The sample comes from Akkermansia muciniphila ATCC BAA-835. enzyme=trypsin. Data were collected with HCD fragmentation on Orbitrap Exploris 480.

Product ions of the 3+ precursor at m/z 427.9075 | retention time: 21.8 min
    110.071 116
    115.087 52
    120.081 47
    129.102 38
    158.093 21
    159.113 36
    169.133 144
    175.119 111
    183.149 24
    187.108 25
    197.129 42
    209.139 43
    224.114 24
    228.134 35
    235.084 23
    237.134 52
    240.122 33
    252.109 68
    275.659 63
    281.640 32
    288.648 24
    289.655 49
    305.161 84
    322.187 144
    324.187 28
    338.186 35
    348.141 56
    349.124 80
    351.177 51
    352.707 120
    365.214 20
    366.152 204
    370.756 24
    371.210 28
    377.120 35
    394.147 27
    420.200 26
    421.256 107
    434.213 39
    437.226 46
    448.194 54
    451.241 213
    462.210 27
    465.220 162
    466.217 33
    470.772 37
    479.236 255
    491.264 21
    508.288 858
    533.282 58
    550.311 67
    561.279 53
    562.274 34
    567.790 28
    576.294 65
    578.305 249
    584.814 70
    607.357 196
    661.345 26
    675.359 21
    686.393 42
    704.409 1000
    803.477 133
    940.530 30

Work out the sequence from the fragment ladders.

Precursor m/z 427.9075 at 3+ works out to 1280.701 Da neutral mass.

y ladder as read from the C-terminus, with water plus a proton (19.018) as the base:
y1 175.119: +156.101 = R
y2 322.187: +147.068 = F
y3 421.256: +99.069 = V
y4 508.288: +87.032 = S
y5 607.357: +99.069 = V
y6 704.409: +97.052 = P
y7 803.477: +99.068 = V
y8 940.530: +137.053 = H
Interval from the last y ion to the full peptide (MH+): 341.18 = an open gap

b-ion ladder, read starting at the N-terminus, from a single proton (1.007):
b2 228.134: +227.127 = a gap that could be A + R, or L/I + N, or Q + V
b4 479.236: +251.102 = a gap that could be H + N
b5 578.305: +99.069 = V
b6 675.359: +97.054 = P

Given the precursor mass, the b ion at 228.134 and the y ion at 940.530 break bonds that are 114.05 apart: N

That gives {227.127}NHVPVSVFR; these steps do not settle the rest.

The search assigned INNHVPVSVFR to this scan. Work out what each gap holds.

227.127 Da is IN, whose residues add up to 227.127.
The whole peptide comes to 1280.699 Da, against 1280.701 measured.

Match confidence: high
Peak assignments: 110.071 is imm. H, 120.081 is imm. F, 158.093 is y(1)-NH3, 159.113 is VS-CO internal, 169.133 is VP-CO internal, 175.119 is y(1), 187.108 is VS internal, 197.129 is VP internal, 209.139 is HV-CO internal, 224.114 is NH-CO internal, 228.134 is b(2), 237.134 is HV internal, 240.122 is b(4)++, 252.109 is NH internal, 289.655 is b(5)++, 305.161 is y(2)-NH3, 322.187 is y(2), 351.177 is NHV internal, 352.707 is y(6)++, 366.152 is NNH internal, 421.256 is y(3), 451.241 is a(4), 462.210 is b(4)-NH3, 465.220 is NNHV internal, 470.772 is y(8)++, 479.236 is b(4), 491.264 is y(4)-NH3, 508.288 is y(4), 550.311 is a(5), 561.279 is b(5)-NH3, 578.305 is b(5), 584.814 is y(10)++, 607.357 is y(5), 675.359 is b(6), 686.393 is y(6)-H2O, 704.409 is y(6), 803.477 is y(7), 940.530 is y(8)